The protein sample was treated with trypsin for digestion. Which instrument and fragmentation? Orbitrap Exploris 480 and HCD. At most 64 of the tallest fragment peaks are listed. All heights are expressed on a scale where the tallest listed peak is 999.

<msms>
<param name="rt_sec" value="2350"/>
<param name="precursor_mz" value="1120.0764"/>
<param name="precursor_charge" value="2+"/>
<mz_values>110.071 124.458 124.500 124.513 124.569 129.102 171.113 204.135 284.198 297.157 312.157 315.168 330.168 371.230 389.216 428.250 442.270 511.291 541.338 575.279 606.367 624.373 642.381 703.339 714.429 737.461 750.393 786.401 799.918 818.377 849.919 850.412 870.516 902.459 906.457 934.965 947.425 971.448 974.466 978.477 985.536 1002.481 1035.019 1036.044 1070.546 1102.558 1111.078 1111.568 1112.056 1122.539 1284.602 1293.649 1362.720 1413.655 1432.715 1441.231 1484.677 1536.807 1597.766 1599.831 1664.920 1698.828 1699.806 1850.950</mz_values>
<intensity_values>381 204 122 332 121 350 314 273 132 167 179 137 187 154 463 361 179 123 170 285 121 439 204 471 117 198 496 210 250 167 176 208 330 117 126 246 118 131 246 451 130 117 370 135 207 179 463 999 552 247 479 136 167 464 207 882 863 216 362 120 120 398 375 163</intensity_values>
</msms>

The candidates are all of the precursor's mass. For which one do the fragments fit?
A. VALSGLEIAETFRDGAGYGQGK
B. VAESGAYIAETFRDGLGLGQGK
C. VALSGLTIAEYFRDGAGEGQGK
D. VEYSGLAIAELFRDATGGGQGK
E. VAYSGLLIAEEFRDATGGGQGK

Answer: C
Count the b and y ions that match: 15 for A, 6 for B, 25 for C, 5 for D and 7 for E.

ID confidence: 99%
Matched peaks: 204.135 is y(2), 389.216 is y(4), 575.279 is y(6), 703.339 is y(8), 818.377 is y(9), 974.466 is y(10), 1284.602 is y(12), 1413.655 is y(13), 1484.677 is y(14), 1597.766 is y(15), 1698.828 is y(16), 849.919 is y(16)²⁺, 906.457 is y(17)²⁺, 934.965 is y(18)²⁺, 978.477 is y(19)²⁺, 1035.019 is y(20)²⁺, 1070.546 is y(21)²⁺, 171.113 is b(2), 284.198 is b(3), 371.230 is b(4), 428.250 is b(5), 541.338 is b(6), 642.381 is b(7), 1536.807 is b(14), 1850.950 is b(18), 129.102 is y(1)-H2O, 315.168 is y(3)-NH3, 624.373 is b(7)-H2O, 737.461 is b(8)-H2O, 1111.078 is prec-H2O²⁺, 1111.568 is prec-NH3²⁺